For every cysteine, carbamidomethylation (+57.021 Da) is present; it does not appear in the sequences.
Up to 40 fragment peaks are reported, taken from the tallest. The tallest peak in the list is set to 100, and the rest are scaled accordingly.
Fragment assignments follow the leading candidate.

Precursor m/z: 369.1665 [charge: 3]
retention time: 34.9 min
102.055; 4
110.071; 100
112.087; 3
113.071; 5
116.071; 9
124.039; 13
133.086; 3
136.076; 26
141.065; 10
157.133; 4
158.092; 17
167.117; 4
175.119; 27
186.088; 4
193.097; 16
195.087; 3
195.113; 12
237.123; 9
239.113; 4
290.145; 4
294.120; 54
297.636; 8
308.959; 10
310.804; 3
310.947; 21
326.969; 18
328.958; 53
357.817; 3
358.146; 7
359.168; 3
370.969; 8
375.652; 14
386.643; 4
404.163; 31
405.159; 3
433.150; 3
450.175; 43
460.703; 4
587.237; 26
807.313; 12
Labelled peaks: [(110.07, "H immonium"), (112.09, "R-NH3 immonium"), (136.08, "Y immonium"), (158.09, "a2"), (175.12, "y1"), (186.09, "b2"), (290.15, "y2"), (294.12, "y4^2"), (375.65, "y5^2"), (404.16, "y6^2"), (433.15, "y3-NH3"), (450.18, "y3"), (460.70, "y7^2"), (587.24, "y4"), (807.31, "y6")]
Plausible peptides:
  NALGYHCDR, probability 0.99
Chemical formula: C45H68N16O15S | Calculated monoisotopic mass: 1104.4771 Da | Mass error: +0.5 ppm | Intensity explained: 61% | Cleavages seen: 7 of 8 | Source protein: Ectopic P granules protein 5 homolog (EPG5, Q9HCE0) | Protein positions: 1195-1203 | Observed mass: 1104.478 Da

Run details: The sample was prepared from Homo sapiens. Subcellular fractionation (cytosol, nucleus, chromatin); SILAC light/medium/heavy mixed 1:1:1; methanol/chloroform precipitation; Lys-C/trypsin digestion; peptide fractionation into 12 fractions; EASY nLC-II C18 100 min gradient; Q Exactive top-10 HCD DDA. Conditions of this sample: material: cultured cells; method: SILAC triplex (light, medium, heavy), Q Exactive HCD DDA; mixed cell types: embryonic stem cells, embryonic stem cell-derived MSC, bone marrow-derived MSC; extract: cytosolic protein fraction; fraction: 7. Cleaved with trypsin. Tandem mass spectra were obtained by HCD.